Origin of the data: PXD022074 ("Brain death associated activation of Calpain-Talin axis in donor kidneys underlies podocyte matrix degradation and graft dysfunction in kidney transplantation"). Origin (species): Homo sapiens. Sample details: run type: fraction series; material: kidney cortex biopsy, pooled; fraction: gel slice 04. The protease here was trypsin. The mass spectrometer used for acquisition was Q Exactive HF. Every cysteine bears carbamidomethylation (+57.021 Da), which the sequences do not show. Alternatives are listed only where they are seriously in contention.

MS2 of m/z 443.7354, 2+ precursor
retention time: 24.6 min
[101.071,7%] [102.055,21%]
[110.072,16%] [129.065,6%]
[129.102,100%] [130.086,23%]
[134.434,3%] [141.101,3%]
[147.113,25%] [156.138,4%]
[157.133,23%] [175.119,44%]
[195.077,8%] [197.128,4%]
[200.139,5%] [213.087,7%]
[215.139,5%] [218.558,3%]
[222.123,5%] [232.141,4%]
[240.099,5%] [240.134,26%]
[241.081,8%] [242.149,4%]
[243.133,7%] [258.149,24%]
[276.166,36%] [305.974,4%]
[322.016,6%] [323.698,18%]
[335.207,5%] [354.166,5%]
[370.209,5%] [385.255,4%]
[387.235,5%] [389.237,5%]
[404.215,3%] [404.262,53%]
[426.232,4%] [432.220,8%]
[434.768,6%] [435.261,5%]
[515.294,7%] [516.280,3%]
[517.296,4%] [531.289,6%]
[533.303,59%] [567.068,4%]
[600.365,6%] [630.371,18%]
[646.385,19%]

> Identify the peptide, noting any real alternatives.
[Gln->pyro-Glu]-QELEKTR [99%]

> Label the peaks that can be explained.
101.071 → imm Q
102.055 → imm E
175.119 → y1
213.087 → a2
215.139 → int. EL-CO
241.081 → b2
243.133 → int. EL
258.149 → y4-H2O^2
276.166 → y2
323.698 → y5^2
354.166 → b3
387.235 → y3-NH3
404.262 → y3
515.294 → y4-H2O
516.280 → y4-NH3
533.303 → y4
646.385 → y5

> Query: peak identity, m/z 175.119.
The ion at m/z 175.119 is y1, corresponding to the last residue (R), charge 1+.

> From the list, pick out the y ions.
y1, y2, y3, y4 and y5.

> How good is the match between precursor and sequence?
The error is +0.7 ppm, given a calculated m/z of 443.7351.

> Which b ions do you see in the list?
b2 and b3.